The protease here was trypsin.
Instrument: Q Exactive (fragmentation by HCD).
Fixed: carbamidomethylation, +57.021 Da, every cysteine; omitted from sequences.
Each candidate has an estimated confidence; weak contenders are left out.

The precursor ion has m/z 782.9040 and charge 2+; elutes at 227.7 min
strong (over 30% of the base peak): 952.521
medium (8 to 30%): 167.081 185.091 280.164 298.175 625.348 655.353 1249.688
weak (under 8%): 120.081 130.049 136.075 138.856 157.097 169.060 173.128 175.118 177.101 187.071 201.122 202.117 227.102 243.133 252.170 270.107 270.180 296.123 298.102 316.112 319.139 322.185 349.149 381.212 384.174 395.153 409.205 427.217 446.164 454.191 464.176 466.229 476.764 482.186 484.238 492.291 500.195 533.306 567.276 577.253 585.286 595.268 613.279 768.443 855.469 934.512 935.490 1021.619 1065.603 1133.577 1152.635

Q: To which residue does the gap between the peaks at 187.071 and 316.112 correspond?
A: The spacing comes out at 129.041. That corresponds to glutamate (E), residue mass 129.043.

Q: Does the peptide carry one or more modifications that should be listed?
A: No modification to report.

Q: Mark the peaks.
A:
y1 +R	175.118
y2 +F	322.185
y4 +GL	492.291
y5 +Y	655.353
y6 +I	768.443
y7 +S	855.469
y8 +P	952.521
y8++	476.764
y9 +L	1065.603
y9++	533.306
y10 +S	1152.635
y11 +P	1249.688
y11++	625.348
b2 +EG	187.071
b3 +E	316.112
b5 +PS	500.195
b6 +L	613.279
y8-H2O	934.512
y8-NH3	935.490
b2-H2O	169.060
b3-H2O	298.102
b4-H2O	395.153
b5-H2O	482.186
b6-H2O	595.268
a6	585.286
int(PS-CO)	157.097
int(PS-H2O)	167.081
int(SL-CO)	173.128
int(PS)	185.091
int(SL)	201.122
int(EP)	227.102
int(PSL-H2O)	280.164
int(PSL)	298.175
int(EPSL)	427.217
F immonium	120.081
Y immonium	136.075

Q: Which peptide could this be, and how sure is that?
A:
- EGEPSLPSIYGLFR - 0.99

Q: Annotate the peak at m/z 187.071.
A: m/z 187.071: b2, the first 2 residues (EG), charge 1+.

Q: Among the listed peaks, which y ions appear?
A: y1, y2, y4, y5, y6, y7, y8, y9, y10 and y11.

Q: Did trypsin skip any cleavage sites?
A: No, none.

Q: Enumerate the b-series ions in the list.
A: b2, b3, b5 and b6.